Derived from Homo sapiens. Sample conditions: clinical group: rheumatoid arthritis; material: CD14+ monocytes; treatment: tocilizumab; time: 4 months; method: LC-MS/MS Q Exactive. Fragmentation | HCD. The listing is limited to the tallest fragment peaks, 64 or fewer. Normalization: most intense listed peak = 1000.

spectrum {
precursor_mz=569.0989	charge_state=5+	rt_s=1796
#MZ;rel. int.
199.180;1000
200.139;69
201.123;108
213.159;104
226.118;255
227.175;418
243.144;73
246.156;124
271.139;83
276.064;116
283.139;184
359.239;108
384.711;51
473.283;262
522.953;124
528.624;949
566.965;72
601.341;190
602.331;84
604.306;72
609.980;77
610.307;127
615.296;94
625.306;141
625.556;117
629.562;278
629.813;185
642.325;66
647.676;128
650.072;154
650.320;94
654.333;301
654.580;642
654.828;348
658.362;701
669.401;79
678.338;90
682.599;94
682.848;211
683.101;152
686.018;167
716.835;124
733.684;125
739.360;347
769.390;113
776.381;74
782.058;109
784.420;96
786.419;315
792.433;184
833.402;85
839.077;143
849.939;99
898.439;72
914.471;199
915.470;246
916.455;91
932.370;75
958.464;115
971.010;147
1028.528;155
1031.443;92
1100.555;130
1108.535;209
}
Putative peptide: ILVGNKC(cam)DLEDERVVGKEQGQNLAR selected as M+1
Probability: 90%
Alternatives: -
PTMs: carbamidomethylation on C7; Calculated monoisotopic mass: 2839.4610 Da; Explained intensity: 58%; Backbone bonds with an ion: 16 of 24; Observed mass: 2840.458 Da (M+1 peak); Residues whose order the peaks leave open: G4-N5, E12-K17, A24-R25
Fragment ions: 246.156 y2; 359.239 y3; 473.283 y4; 601.341 y5; 658.362 y6; 786.419 y7; 915.470 y8; 792.433 y14 2+; 528.624 y14 3+; 849.939 y15 2+; 566.965 y15 3+; 914.471 y16 2+; 609.980 y16 3+; 971.010 y17 2+; 647.676 y17 3+; 1028.528 y18 2+; 686.018 y18 3+; 1108.535 y19 2+; 739.360 y19 3+; 782.058 y20 3+; 839.077 y22 3+; 227.175 b2; 769.390 y7-NH3; 898.439 y8-NH3; 384.711 b7-NH3 2+; 199.180 a2; 213.159 internal LV; 243.144 internal NK; 271.139 internal VGN; 276.064 internal C(cam)D